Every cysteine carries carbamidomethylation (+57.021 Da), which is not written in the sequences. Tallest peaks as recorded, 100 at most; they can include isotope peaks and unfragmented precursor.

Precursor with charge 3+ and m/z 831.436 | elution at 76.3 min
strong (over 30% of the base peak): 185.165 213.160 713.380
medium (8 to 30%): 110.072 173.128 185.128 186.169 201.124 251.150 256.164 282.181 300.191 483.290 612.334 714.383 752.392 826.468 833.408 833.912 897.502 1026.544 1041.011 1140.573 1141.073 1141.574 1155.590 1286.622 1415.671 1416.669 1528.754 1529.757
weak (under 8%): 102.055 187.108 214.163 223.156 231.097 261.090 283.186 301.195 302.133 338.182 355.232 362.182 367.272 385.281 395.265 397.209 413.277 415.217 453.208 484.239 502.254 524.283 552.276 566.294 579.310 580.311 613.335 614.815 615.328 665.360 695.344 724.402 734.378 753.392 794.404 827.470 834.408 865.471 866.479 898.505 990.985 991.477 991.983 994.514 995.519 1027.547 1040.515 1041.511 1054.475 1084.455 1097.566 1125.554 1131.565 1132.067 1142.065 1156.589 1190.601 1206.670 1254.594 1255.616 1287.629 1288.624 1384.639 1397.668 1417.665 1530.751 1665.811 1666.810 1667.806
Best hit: LVSIVDSLHLEMEEALTEQVAR[Label:13C(6)15N(4)]
How sure: 0.99
Alternative assignments: none close
Cleavages seen: 18 of 21; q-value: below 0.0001; Protein: Myb-binding protein 1A (MYBBP1A, Q9BQG0); Species: Homo sapiens; Precursor neutral mass: 2491.286 Da
Fragment assignments: y1 +R[Label:13C(6)15N(4)] 185.128; y2 +A 256.164; y3 +V 355.232; y4 +Q 483.290; y5 +E 612.334; y6 +T 713.380; y7 +L 826.468; y8 +A 897.502; y9 +E 1026.544; y10 +E 1155.590; y11 +M 1286.622; y12 +E 1415.671; y13 +L 1528.754; y14 +H 1665.811; y14^2 833.408; y17^2 +DSL 990.985; y18^2 +V 1040.515; y20^2 +SI 1140.573; b2 +LV 213.160; b3 +S 300.191; b4 +I 413.277; b11 1206.670; y12-18 1397.668; y20-18^2 1131.565; b3-18 282.181; b4-18 395.265; a2 185.165; a4 385.281; int SI-28 173.128; int VS 187.108; int SI 201.124; int LH-28 223.156; int TE 231.097; int LH 251.150; int EM 261.090; int VDS 302.133; int SLH 338.182; int SIVD 415.217; int DSLH 453.208; imm(E) 102.055; imm(H) 110.072; a2+i 186.169; b2+i 214.163; b3-18+i 283.186; b3+i 301.195; y5+i 613.335; y6+i 714.383; y7+i 827.470; y14^2+i 833.912; y14^2+2i 834.408; y8+i 898.505; y9+i 1027.547; y18^2+i 1041.011; y18^2+2i 1041.511; y20-18^2+i 1132.067; y20^2+i 1141.073; y20^2+2i 1141.574; y10+i 1156.589; y11+i 1287.629; y11+2i 1288.624; y12+i 1416.669; y12+2i 1417.665; y13+i 1529.757; y13+2i 1530.751; y14+i 1666.810; y14+2i 1667.806

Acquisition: Sample species: Homo sapiens. Conditions of this sample: strain: HEK293T; material: nuclear extract pull-down; extract: mononucleosome pull-down, in-gel digest; bait: H2AK119ub1 mononucleosome and unmodified H2A mononucleosome mixed. Proteins were proteolysed with trypsin. Instrument = Q Exactive; fragmentation = HCD.